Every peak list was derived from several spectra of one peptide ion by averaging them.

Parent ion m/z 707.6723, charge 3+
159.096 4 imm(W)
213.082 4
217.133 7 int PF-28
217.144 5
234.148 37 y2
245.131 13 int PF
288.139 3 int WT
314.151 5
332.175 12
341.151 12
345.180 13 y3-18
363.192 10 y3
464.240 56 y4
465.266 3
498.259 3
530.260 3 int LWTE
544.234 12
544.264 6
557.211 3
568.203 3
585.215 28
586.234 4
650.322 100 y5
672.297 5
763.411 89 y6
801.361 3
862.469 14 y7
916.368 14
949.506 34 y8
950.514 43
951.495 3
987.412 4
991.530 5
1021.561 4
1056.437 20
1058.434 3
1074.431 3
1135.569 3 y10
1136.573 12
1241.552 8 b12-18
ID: LAPFSPDQ(+0.98)EDASVLWTESK
Assignment confidence: 90%
Modified residues: deamidation on Q8
Chemical formula: C95H141N21O34
Matched intensity: 65%

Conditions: Species: Zea mays. Peptide fragmentation: CID.